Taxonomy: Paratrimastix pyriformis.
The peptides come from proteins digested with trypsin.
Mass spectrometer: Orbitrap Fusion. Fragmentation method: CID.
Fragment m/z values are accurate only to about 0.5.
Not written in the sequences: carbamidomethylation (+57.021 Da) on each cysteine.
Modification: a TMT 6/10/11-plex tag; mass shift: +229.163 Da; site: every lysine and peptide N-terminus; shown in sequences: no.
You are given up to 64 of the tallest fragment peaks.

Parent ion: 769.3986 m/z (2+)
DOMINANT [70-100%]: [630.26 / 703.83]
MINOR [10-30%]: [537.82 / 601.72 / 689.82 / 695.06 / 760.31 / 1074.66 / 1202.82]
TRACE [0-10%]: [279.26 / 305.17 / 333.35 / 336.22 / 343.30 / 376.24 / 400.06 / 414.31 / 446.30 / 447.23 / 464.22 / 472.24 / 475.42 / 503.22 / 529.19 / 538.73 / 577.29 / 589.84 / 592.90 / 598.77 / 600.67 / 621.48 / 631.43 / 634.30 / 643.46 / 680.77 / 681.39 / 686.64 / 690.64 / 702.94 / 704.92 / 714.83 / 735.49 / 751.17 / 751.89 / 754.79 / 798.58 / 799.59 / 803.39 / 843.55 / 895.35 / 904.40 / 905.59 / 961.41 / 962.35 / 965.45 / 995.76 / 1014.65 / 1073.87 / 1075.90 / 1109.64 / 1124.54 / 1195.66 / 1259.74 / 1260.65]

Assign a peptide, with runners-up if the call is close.
LADNCTGLQGFL [99%]

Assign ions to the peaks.
y2 279.26
y3 336.22
b1 343.30
b2 414.31
y4-H2O 446.30
y4 464.22
b3 529.19
y6 634.30
b4 643.46
y7 735.49
parent-H2O++ 760.31
b5 803.39
b6 904.40
b6 iso1 905.59
b7 961.41
b7 iso1 962.35
b8 1074.66
y11 1195.66
b9 1202.82
b10 1259.74
b10 iso1 1260.65

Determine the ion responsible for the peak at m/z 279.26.
Ion y2 is the peak at m/z 279.26: the last 2 residues (FL), charge 1+.

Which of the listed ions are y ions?
y2, y3, y4, y6, y7 and y11.